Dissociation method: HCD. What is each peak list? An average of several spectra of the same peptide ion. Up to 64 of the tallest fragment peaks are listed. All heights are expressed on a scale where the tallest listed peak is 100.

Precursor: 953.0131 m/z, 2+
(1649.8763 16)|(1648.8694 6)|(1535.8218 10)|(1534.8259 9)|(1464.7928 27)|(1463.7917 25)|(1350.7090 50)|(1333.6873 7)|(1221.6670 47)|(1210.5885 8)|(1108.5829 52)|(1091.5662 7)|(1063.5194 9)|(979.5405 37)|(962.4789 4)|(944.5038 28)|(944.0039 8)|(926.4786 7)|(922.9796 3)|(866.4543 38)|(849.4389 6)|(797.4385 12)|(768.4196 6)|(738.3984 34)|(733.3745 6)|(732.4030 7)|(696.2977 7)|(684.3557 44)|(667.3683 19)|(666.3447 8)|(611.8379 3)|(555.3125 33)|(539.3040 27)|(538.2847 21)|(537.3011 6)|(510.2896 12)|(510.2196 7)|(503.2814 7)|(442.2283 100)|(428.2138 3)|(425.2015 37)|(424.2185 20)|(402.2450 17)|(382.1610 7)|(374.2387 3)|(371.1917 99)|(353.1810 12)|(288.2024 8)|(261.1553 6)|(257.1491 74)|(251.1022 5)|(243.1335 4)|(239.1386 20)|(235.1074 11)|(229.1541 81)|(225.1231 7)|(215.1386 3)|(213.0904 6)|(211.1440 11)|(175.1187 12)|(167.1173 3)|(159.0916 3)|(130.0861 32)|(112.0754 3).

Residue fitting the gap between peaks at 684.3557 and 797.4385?
The interval measures 113.0828 and matches leucine or isoleucine (L/I), residue mass 113.0841.

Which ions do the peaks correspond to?
- 175.1187: y1+
- 215.1386: int LE-CO
- 225.1231: int LE-H2O
- 229.1541: a2+
- 239.1386: b2-H2O+
- 243.1335: int LE
- 257.1491: b2+
- 288.2024: y2+
- 353.1810: b3-H2O+
- 371.1917: b3+
- 402.2450: y3+
- 424.2185: b4-H2O+
- 425.2015: b4-NH3+
- 428.2138: int NALE
- 442.2283: b4+
- 537.3011: b5-H2O+
- 538.2847: b5-NH3+
- 539.3040: y4+
- 555.3125: b5+
- 666.3447: b6-H2O+
- 667.3683: y5+
- 684.3557: b6+
- 732.4030: y12++
- 738.3984: y6+
- 797.4385: b7+
- 866.4543: y7+
- 926.4786: b8+
- 944.0039: p-H2O++
- 944.5038: p-NH3++
- 979.5405: y8+
- 1091.5662: y9-NH3+
- 1108.5829: y9+
- 1221.6670: y10+
- 1333.6873: y11-NH3+
- 1350.7090: y11+
- 1463.7917: y12+
- 1464.7928: y12+ 13C
- 1534.8259: y13+
- 1535.8218: y13+ 13C
- 1648.8694: y14+

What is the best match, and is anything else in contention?
(ac)-TLNALEIELQAQHNLR
Confidence: 0.99

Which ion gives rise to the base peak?
The peak at m/z 442.2283 belongs to b4+, i.e. the first 4 residues (TLNA), charge 1+.